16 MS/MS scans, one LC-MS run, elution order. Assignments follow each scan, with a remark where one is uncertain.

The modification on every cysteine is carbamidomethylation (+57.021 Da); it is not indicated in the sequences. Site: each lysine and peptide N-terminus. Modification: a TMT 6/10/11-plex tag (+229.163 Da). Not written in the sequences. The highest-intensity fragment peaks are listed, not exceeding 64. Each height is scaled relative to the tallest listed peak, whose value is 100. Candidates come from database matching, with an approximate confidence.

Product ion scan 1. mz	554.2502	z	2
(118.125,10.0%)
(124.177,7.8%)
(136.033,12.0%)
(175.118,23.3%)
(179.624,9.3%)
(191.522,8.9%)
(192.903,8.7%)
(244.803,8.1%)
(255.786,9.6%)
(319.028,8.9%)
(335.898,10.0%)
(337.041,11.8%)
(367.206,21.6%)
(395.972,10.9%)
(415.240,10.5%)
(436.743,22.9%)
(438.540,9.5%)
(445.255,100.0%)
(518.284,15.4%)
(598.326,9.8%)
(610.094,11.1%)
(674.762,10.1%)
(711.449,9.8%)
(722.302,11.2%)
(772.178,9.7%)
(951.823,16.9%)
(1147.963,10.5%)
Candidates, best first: none found

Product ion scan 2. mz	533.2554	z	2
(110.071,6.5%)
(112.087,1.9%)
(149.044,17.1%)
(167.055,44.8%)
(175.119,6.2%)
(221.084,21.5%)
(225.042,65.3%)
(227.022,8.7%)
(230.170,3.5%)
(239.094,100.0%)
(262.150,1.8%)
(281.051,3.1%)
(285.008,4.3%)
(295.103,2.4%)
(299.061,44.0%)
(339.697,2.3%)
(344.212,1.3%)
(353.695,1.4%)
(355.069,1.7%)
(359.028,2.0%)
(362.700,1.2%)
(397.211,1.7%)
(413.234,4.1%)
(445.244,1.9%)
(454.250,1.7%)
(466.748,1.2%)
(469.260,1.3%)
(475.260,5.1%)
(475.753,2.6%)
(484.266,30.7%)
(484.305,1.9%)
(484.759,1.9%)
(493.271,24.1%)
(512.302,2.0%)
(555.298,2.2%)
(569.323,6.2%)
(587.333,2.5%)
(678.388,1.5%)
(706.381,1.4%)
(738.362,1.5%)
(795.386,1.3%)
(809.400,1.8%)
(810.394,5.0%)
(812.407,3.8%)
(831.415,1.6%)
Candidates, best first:
1) GGS(ph)VGHSR (prob. 70%)
2) something else (prob. 30%)
Fragment matches: 110.071 [immonium H]; 112.087 [immonium R-NH3]; 175.119 [y1]; 230.170 [tag ion]; 262.150 [y2]; 344.212 [b2]; 353.695 [b6-H3PO4^2]; 397.211 [b7-H3PO4^2]; 413.234 [b3-H3PO4]; 484.266 [precursor-H3PO4^2]; 512.302 [b4-H3PO4]; 555.298 [y5]; 569.323 [b5-H3PO4]; 706.381 [b6-H3PO4]

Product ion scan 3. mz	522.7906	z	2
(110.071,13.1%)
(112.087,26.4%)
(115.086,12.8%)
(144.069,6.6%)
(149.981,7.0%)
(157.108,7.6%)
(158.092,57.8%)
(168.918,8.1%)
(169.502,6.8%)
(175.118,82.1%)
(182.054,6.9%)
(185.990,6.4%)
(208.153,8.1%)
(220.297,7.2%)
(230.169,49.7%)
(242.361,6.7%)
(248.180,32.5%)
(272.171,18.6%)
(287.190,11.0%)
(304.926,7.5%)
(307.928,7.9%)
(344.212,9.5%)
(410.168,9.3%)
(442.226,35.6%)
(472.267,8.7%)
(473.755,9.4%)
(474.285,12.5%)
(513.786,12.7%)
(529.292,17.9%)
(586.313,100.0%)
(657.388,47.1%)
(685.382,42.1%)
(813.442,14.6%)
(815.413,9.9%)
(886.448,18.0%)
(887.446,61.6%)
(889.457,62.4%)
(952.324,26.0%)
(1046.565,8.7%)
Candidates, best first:
1) GGGAGGVQGR (prob. 90%)
Fragment matches: 112.087 [immonium R-NH3]; 157.108 [y1-H2O]; 158.092 [y1-NH3]; 175.118 [y1]; 230.169 [tag ion]; 287.190 [b1]; 344.212 [b2]; 472.267 [b4]; 513.786 [precursor-H2O^2]; 529.292 [b5]; 586.313 [b6]; 657.388 [a7]; 685.382 [b7]; 813.442 [b8]

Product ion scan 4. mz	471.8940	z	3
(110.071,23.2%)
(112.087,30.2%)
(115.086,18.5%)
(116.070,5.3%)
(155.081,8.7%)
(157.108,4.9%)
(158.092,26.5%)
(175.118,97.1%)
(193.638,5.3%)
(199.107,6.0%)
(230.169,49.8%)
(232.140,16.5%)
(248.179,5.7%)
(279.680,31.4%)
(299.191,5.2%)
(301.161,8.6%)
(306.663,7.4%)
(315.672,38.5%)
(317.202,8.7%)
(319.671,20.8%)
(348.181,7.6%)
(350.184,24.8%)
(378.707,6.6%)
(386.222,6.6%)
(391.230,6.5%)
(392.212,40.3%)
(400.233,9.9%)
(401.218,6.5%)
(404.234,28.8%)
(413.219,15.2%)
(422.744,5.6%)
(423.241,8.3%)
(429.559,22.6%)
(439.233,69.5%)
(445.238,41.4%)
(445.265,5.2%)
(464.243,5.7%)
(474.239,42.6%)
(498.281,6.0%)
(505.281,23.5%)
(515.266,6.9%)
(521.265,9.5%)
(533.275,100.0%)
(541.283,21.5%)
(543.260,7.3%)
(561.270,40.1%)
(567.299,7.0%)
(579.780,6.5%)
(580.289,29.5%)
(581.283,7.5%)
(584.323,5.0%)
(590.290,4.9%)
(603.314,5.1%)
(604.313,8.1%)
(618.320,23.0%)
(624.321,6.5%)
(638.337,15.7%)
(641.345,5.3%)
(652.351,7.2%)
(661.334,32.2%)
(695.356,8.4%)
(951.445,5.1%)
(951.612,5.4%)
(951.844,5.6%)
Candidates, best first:
1) SSEAGPTRS(ph)GR (prob. 80%)
2) SSEAGPT(ph)RSGR (prob. 10%)
Fragment matches (top candidate): 112.087 [immonium R-NH3]; 155.081 [int(GP)]; 157.108 [y1-H2O]; 158.092 [y1-NH3]; 175.118 [y1]; 199.107 [int(PT)]; 230.169 [tag ion]; 232.140 [y2]; 301.161 [y3-H3PO4]; 317.202 [b1]; 386.222 [b2-H2O]; 392.212 [y8-H3PO4^2]; 404.234 [b2]; 439.233 [precursor-H3PO4^3]; 505.281 [a3]; 515.266 [b3-H2O]; 533.275 [b3]; 604.313 [b4]; 661.334 [b5]

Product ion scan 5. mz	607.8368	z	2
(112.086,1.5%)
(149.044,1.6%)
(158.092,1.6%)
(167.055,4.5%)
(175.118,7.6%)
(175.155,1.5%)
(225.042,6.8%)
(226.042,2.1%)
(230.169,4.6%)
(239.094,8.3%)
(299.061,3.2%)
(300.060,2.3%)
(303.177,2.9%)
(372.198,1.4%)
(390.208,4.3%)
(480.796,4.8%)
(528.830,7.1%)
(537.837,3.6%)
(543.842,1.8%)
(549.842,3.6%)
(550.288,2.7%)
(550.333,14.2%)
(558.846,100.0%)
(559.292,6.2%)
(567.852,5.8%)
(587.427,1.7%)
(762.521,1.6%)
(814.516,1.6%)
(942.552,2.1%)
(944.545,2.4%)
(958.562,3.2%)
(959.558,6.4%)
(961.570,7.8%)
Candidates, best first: none found

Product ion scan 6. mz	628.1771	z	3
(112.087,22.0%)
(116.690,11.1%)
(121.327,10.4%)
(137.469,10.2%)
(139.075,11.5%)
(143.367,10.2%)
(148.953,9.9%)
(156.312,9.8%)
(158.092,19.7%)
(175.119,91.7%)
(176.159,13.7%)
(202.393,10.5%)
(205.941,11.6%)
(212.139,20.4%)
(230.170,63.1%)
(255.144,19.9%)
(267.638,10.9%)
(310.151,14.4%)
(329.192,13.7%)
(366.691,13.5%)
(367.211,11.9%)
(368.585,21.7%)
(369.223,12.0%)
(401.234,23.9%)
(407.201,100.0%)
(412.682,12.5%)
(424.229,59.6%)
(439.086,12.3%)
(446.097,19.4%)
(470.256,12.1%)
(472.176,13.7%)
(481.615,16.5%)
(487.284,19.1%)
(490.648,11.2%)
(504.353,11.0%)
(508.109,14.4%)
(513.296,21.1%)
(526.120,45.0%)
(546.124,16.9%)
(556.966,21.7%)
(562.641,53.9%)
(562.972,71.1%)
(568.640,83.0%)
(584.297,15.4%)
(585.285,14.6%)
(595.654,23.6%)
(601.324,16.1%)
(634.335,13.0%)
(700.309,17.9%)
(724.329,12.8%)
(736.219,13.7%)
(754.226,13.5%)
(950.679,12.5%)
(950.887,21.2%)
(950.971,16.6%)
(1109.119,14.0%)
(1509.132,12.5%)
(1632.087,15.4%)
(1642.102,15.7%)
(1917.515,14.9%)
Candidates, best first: not identified

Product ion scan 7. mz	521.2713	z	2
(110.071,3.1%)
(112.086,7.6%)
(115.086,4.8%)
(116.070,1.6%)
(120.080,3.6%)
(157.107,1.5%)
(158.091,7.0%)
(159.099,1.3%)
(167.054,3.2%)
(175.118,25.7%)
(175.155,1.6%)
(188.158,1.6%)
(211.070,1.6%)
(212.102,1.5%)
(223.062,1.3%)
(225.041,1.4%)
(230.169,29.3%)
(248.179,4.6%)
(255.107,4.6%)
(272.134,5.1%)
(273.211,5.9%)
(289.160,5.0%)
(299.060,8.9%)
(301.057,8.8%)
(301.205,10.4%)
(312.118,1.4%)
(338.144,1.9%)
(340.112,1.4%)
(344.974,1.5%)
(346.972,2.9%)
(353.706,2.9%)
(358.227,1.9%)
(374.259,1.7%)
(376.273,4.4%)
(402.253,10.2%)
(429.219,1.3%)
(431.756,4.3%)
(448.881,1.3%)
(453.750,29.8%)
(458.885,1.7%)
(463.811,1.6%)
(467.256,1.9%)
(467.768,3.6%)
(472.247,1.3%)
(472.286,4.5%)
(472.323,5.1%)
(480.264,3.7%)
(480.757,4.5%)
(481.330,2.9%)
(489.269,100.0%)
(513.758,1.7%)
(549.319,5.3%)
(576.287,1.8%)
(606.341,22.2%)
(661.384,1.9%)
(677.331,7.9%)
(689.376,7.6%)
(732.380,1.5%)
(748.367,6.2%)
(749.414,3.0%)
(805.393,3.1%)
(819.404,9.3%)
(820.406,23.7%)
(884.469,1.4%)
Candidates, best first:
1) ATFGM(ox)NR (prob. 80%)
2) something else (prob. 20%)
Fragment matches: 112.086 [immonium R-NH3]; 120.080 [immonium F]; 157.107 [y1-H2O]; 158.091 [y1-NH3]; 175.118 [y1]; 230.169 [tag ion]; 272.134 [y2-NH3]; 273.211 [a1]; 289.160 [y2]; 301.205 [b1]; 374.259 [a2]; 402.253 [b2]; 429.219 [y4-CH4SO]; 489.269 [precursor-CH4SO^2]; 549.319 [b3]; 576.287 [y5-CH4SO]; 606.341 [b4]; 677.331 [y6-CH4SO]; 689.376 [b5-CH4SO]

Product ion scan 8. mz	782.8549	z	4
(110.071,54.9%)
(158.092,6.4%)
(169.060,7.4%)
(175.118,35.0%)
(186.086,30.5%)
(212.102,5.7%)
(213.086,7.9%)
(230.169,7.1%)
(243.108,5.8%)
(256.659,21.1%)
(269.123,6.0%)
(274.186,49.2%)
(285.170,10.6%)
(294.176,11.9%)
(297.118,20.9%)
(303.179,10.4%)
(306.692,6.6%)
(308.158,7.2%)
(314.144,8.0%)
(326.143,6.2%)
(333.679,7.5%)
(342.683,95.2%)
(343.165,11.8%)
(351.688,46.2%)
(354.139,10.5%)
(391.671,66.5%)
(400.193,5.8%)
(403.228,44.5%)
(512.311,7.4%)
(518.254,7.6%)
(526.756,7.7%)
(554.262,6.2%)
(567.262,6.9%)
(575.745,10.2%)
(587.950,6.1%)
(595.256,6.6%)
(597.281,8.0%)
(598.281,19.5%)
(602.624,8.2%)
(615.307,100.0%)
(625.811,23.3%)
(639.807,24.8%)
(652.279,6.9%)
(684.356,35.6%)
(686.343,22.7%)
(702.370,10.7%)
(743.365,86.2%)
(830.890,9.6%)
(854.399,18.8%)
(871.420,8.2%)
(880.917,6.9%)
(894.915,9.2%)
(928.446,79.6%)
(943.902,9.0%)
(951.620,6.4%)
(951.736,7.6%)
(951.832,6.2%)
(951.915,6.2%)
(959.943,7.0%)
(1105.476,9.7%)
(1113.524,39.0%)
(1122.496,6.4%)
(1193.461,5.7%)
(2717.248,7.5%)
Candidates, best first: unassigned

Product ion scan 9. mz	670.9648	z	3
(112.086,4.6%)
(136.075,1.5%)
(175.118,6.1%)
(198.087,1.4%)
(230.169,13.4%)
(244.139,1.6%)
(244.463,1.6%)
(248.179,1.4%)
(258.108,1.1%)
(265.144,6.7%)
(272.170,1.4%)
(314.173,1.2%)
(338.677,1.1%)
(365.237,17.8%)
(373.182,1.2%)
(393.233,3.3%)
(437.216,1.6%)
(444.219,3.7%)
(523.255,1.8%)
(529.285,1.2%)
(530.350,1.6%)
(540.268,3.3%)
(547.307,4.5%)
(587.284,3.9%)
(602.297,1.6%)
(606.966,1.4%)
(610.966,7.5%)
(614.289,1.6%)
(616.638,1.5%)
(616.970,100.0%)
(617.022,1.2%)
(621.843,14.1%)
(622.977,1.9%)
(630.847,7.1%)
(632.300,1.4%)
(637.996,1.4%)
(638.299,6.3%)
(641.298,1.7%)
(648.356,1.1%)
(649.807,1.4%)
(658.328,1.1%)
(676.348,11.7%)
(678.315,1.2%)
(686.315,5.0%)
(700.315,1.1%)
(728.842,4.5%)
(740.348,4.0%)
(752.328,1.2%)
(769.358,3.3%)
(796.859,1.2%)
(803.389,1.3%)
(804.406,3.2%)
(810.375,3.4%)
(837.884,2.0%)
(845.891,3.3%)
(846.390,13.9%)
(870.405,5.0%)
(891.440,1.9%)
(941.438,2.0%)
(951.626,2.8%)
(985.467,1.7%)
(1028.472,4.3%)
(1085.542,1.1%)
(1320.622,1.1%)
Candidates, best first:
1) YM(ox)AEQSATQERES(ph)R (prob. 85%)
2) something else (prob. 15%)
Fragment matches: 112.086 [immonium R-NH3]; 136.075 [immonium Y]; 175.118 [y1]; 230.169 [tag ion]; 244.139 [y2-H3PO4]; 265.144 [y4-H3PO4^2]; 365.237 [a1]; 373.182 [y3-H3PO4]; 393.233 [b1]; 444.219 [y7-H3PO4^2]; 523.255 [y9-H3PO4^2]; 529.285 [y4-H3PO4]; 540.268 [b2]; 547.307 [b3-CH4SO]; 587.284 [y10-H3PO4^2]; 638.299 [precursor-H3PO4^3]; 658.328 [y5-H3PO4]; 676.348 [b4-CH4SO]; 740.348 [b4]; 804.406 [b5-CH4SO]; 891.440 [b6-CH4SO]; 1320.622 [b10-CH4SO]

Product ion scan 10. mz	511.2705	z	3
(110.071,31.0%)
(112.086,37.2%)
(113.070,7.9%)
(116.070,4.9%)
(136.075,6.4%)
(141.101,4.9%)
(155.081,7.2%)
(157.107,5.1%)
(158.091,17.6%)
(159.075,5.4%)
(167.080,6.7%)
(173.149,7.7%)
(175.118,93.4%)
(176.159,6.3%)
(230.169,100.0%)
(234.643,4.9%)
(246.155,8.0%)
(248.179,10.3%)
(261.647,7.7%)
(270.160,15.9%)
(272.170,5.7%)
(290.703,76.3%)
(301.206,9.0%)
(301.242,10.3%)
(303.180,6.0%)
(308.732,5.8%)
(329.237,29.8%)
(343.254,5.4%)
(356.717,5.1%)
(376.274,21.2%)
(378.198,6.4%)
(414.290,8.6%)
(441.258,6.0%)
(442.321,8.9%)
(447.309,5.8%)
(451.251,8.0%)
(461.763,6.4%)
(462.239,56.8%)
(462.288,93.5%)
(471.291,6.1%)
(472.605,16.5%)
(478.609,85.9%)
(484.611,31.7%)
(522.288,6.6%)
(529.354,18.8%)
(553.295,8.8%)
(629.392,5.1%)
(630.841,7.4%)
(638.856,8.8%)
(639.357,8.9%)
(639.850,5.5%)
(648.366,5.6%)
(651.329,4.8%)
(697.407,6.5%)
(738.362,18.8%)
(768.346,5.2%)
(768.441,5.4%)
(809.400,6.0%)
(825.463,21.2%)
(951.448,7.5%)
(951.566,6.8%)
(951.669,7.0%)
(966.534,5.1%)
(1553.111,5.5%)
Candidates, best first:
1) VLS(ph)PASEAHRR (prob. 95%)
Fragment matches: 110.071 [immonium H]; 112.086 [immonium R-NH3]; 157.107 [y1-H2O]; 158.091 [y1-NH3]; 175.118 [y1]; 230.169 [tag ion]; 234.643 [y3^2]; 261.647 [y4-NH3^2]; 270.160 [y4^2]; 301.242 [a1]; 329.237 [b1]; 378.198 [y6^2]; 442.321 [b2]; 451.251 [y3-NH3]; 462.239 [y8^2]; 478.609 [precursor-H3PO4^3]; 522.288 [y4-NH3]; 553.295 [y10-H3PO4^2]; 651.329 [y5-NH3]; 738.362 [y6-NH3]; 809.400 [y7-NH3]; 966.534 [b8-H3PO4]

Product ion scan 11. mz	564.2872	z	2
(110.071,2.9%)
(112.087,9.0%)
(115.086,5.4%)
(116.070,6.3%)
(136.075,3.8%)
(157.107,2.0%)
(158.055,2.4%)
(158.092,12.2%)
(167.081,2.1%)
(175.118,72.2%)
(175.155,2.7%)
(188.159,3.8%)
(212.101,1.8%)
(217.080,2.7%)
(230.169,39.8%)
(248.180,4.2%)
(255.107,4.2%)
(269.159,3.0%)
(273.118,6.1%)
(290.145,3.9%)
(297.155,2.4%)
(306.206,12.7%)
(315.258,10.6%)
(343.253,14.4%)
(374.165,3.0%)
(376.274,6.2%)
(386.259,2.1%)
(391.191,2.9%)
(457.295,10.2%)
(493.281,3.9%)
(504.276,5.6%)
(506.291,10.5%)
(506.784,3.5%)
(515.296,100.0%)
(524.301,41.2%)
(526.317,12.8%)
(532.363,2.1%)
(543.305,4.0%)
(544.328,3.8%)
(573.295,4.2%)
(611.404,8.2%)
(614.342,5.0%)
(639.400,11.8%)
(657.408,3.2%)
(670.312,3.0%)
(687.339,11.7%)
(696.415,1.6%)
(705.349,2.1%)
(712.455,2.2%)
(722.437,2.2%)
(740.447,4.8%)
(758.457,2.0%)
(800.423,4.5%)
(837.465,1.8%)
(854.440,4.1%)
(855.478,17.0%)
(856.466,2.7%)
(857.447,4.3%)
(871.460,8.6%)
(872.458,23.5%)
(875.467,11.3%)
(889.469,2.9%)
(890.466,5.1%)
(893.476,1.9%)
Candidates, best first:
1) INS(ph)LTDR (prob. 90%)
Fragment matches: 112.087 [immonium R-NH3]; 157.107 [y1-H2O]; 158.092 [y1-NH3]; 175.118 [y1]; 217.080 [int(TD)]; 230.169 [tag ion]; 273.118 [y2-NH3]; 290.145 [y2]; 315.258 [a1]; 343.253 [b1]; 374.165 [y3-NH3]; 391.191 [y3]; 457.295 [b2]; 504.276 [y4]; 515.296 [precursor-H3PO4^2]; 526.317 [b3-H3PO4]; 573.295 [y5-H3PO4]; 639.400 [b4-H3PO4]; 687.339 [y6-H3PO4]; 740.447 [b5-H3PO4]; 855.478 [b6-H3PO4]

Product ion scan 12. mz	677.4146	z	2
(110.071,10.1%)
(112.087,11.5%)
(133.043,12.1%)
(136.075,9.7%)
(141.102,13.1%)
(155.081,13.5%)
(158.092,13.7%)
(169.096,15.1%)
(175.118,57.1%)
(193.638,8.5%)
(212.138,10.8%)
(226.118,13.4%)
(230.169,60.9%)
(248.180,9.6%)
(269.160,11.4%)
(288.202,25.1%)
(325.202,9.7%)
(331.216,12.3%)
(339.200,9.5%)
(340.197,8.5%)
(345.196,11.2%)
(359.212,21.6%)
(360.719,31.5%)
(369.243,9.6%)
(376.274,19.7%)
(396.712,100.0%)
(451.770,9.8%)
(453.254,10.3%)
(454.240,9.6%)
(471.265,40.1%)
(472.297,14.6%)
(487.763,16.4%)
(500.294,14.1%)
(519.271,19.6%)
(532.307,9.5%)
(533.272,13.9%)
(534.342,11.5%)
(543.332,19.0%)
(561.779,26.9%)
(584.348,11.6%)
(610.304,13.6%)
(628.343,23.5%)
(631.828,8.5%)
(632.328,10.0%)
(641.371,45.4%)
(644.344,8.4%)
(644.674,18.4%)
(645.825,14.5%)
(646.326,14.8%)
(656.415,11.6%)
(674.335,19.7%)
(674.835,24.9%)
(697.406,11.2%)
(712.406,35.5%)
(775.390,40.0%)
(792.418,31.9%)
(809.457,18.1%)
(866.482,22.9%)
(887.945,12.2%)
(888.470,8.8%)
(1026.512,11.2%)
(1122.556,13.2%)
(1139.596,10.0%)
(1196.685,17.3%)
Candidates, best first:
1) ELALYSAK as its M+1 isotope (prob. 80%)
2) something else (prob. 20%)
Fragment matches: 136.075 [immonium Y]; 230.169 [tag ion]; 331.216 [a1]; 340.197 [y4-H2O^2]; 359.212 [b1]; 376.274 [y1]; 472.297 [b2]; 534.342 [y3]; 543.332 [b3]; 656.415 [b4]; 697.406 [y4]

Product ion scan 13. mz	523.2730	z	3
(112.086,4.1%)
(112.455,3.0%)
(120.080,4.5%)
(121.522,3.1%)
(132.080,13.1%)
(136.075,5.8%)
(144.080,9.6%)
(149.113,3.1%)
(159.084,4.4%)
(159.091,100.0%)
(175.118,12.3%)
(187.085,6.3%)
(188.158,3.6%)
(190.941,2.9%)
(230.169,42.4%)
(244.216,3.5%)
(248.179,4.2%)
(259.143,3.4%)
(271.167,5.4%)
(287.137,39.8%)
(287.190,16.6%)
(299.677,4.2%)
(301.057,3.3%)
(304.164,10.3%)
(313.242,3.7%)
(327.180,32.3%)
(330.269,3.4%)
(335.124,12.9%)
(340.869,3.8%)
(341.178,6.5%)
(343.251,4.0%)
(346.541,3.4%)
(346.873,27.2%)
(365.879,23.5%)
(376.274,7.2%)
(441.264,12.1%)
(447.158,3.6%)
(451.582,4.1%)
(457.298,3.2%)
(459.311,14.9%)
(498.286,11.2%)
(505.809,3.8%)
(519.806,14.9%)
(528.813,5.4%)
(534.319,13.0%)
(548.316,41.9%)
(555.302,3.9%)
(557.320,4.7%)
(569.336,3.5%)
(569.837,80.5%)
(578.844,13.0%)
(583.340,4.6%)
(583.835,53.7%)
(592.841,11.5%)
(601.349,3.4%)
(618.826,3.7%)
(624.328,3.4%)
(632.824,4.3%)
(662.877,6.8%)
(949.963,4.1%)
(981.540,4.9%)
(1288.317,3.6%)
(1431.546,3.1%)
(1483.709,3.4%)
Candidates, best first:
1) GPGGGS(ph)GKGAWV (prob. 98%)
Fragment matches: 159.091 [immonium W]; 230.169 [tag ion]; 287.190 [b1]; 304.164 [y2]; 441.264 [b3]; 498.286 [b4]; 519.806 [b8-H3PO4^2]; 548.316 [b9-H3PO4^2]; 555.302 [b5]; 583.835 [b10-H3PO4^2]; 624.328 [b6-H3PO4]; 632.824 [b10^2]

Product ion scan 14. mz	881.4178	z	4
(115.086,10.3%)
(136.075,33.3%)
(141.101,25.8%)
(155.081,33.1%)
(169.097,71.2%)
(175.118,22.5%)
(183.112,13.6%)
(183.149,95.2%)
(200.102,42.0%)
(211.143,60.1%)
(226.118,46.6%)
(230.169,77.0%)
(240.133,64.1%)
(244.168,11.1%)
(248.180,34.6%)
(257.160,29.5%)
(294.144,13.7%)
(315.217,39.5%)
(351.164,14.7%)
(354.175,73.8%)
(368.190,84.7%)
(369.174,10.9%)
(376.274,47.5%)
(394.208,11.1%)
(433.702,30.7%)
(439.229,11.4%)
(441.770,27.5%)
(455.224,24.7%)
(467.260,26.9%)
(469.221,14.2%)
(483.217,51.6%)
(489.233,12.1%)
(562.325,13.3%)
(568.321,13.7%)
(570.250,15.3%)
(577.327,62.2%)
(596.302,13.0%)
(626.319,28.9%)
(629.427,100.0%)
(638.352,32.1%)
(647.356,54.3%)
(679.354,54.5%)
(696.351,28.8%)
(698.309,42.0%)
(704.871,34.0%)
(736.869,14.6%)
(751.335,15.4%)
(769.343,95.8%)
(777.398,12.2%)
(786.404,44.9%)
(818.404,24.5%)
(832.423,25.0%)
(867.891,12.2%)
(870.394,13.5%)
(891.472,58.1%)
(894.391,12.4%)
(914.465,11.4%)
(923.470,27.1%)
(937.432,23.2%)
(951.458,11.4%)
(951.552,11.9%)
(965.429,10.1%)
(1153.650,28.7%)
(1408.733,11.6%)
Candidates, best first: unidentified

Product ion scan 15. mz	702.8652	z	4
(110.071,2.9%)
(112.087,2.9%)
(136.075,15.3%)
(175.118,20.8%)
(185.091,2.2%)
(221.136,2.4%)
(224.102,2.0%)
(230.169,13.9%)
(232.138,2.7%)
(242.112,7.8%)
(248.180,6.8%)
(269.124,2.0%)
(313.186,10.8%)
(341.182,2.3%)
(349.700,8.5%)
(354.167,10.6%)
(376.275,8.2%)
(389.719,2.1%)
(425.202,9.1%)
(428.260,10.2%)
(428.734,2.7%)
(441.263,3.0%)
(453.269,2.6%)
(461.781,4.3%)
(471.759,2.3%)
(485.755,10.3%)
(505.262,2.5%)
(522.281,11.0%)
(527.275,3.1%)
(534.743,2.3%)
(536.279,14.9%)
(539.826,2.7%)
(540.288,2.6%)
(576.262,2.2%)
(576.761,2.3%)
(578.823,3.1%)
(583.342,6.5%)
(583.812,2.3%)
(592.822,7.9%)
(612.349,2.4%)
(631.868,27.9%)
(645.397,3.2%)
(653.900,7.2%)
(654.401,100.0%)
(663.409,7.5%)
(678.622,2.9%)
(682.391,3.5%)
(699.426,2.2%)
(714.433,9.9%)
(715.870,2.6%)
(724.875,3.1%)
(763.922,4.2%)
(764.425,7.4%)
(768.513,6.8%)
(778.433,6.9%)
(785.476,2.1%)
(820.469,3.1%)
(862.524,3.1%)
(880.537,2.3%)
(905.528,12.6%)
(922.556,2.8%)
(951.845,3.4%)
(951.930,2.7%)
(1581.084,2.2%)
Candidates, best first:
1) RGWS(ph)TGNTLYTPSGVPIQRPGVR (prob. 85%)
2) something else (prob. 15%)
Fragment matches: 112.087 [immonium R-NH3]; 136.075 [immonium Y]; 175.118 [y1]; 224.102 [int(PSG-H2O)]; 230.169 [tag ion]; 242.112 [int(PSG)]; 341.182 [int(PSGV)]; 349.700 [b4-H3PO4^2]; 428.260 [y4]; 428.734 [b6-H3PO4^2]; 453.269 [y8-NH3^2]; 461.781 [y8^2]; 485.755 [b7-H3PO4^2]; 534.743 [b7^2]; 536.279 [b8-H3PO4^2]; 539.826 [y10^2]; 576.262 [b8-H2O^2]; 576.761 [b8-H2O^2 M+1]; 583.342 [y11^2]; 592.822 [b9-H3PO4^2]; 612.349 [b3-NH3]; 631.868 [y12^2]; 682.391 [y13^2]; 724.875 [b11-H3PO4^2]; 763.922 [y14^2]; 764.425 [y14^2 M+1]; 820.469 [y15^2]; 905.528 [y8-NH3]; 922.556 [y8]

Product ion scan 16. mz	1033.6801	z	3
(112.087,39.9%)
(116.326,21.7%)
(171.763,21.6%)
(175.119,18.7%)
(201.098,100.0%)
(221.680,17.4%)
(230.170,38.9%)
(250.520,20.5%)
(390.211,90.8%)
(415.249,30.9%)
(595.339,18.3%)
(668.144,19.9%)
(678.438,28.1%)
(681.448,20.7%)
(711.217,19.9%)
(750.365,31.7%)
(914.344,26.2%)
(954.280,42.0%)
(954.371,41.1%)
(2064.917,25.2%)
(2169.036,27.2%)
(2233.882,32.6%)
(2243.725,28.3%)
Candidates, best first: no confident match

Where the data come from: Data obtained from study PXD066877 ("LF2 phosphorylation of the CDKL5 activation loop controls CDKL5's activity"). Taxonomy: Chlamydomonas reinhardtii. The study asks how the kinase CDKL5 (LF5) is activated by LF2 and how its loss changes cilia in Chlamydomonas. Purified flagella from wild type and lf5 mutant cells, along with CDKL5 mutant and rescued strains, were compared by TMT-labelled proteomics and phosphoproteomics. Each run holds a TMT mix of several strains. Conditions of this sample: method: TMT 6-plex, Q Exactive Plus. Enzyme used for proteolysis: trypsin. MS2 fragmentation method: HCD.